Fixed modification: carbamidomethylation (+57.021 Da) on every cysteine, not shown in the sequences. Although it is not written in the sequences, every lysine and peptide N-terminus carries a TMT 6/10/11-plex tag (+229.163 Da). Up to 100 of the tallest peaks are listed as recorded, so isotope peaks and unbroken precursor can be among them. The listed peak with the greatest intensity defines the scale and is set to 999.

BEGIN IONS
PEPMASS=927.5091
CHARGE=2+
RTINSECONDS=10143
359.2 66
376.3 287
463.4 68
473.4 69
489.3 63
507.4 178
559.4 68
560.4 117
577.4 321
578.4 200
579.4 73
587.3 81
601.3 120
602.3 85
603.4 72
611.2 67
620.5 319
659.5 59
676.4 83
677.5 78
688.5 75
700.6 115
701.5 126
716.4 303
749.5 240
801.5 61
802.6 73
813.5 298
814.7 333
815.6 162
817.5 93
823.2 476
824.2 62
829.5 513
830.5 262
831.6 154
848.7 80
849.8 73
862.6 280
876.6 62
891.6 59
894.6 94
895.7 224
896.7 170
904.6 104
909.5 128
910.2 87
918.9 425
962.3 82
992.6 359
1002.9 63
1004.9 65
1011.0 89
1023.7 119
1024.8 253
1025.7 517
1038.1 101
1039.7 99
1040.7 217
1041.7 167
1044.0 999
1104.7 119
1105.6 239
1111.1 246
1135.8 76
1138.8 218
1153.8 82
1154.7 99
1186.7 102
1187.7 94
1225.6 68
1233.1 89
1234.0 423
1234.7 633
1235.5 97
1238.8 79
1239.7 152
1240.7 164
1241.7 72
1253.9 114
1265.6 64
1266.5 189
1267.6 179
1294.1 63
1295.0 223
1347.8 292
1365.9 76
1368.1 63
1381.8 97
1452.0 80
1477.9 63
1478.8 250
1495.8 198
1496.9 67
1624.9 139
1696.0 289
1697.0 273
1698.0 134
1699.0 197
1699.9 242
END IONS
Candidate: ENNELYLELMK
Confidence: firm
Molecular formula: C77[13C]8H138N16[15N]2O25S
From protein: Centrosomal protein of 135 kDa (CEP135, Q66GS9)
Location: 81-91
Labelled peaks: y1 376.3 | b2 473.4 | y2-H2O 489.3 | y2 507.4 | a3 559.4 | b3 587.3 | y3 620.5 | a4 688.5 | b4 716.4 | y4 749.5 | a5 801.5 | b5 829.5 | b5 13C 830.5 | y5 862.6 | parent-H2O^2 918.9 | b6 992.6 | y6 1025.7 | b7 1105.6 | y7 1138.8 | b8 1234.7 | b9 1347.8 | y9 1381.8 | y10-H2O 1477.9 | b10 1478.8 | y10 1495.8 | y10 13C 1496.9

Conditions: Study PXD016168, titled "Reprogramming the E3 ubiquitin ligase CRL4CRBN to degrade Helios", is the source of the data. The sample under study is from Homo sapiens. Conditions of this sample: run type: fraction series; strain: Jurkat; material: cells; health: T-cell acute lymphoblastic leukemia cell line; time: 4 hours; tmt channels: vehicle (DMSO) x3, ALV1 1 µM, ALV2 1 µM; fraction: 14. Enzyme: trypsin. The peptide ions were fragmented by CID; the mass spectrometer was Orbitrap Fusion Lumos. MS2 resolution: low (0.5 m/z tolerance).